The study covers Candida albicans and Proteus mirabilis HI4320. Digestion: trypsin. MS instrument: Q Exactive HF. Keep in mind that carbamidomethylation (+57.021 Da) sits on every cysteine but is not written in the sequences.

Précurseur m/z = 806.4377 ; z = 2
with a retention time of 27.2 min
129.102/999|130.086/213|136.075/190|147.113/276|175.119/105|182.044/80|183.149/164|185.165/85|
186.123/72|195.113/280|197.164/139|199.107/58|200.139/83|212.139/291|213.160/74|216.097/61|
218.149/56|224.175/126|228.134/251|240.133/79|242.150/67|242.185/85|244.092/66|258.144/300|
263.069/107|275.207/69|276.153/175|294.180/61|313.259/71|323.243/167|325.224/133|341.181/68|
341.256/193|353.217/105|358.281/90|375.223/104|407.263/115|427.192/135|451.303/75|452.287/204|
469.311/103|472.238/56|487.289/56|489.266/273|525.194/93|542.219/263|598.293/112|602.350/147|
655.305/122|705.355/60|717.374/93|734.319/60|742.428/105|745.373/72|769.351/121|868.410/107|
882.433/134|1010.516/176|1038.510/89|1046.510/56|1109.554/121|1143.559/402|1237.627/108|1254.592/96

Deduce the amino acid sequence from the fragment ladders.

Precursor at m/z 806.4377 and 2+, hence neutral mass 1610.861 Da.

Reading the y ions from the C-terminus, with water plus a proton (19.018) as the start:
y1 147.113: +128.095 = K
y2 276.153: +129.040 = E
y3 375.223: +99.070 = V
y4 489.266: +114.043 = N
y5 602.350: +113.084 = L/I
y6 717.374: +115.024 = D
y? 1046.510: +329.136 = a stretch of undetermined residues
y? 1143.559: +97.049 = P
Difference between MH+ and the last y ion: 468.31 = a stretch of undetermined residues

b ions: N-terminus first, starting mass one proton (1.007):
b2 242.185: +241.178 = a gap consistent with K + L/I
b3 341.256: +99.071 = V
b4 469.311: +128.055 = Q
b? 1010.516: +541.205 = a stretch of undetermined residues

These singly charged ions give only part of the sequence: <gap 241.178>VQP<gap 329.136>DLNVEK. L stands for leucine or isoleucine, which have the same mass.

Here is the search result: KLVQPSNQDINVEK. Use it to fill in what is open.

KL weighs 241.179, for the gap of 241.178.
SNQ weighs 329.134, for the gap of 329.136.
Total: 1610.863 Da calculated, 1610.861 Da from the precursor.

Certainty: very strong, 99%
Annotation: 129.102 [y1-H2O]; 130.086 [y1-NH3]; 147.113 [y1]; 224.175 [b2-H2O]; 242.185 [b2]; 258.144 [y2-H2O]; 276.153 [y2]; 313.259 [a3]; 323.243 [b3-H2O]; 341.256 [b3]; 375.223 [y3]; 427.192 [internal-QPSN]; 451.303 [b4-H2O]; 452.287 [b4-NH3]; 469.311 [b4]; 472.238 [y4-NH3]; 489.266 [y4]; 542.219 [internal-PSNQD]; 602.350 [y5]; 655.305 [internal-PSNQDI]; 717.374 [y6]; 1010.516 [b9]; 1046.510 [y9]; 1143.559 [y10]; 1254.592 [y11-NH3]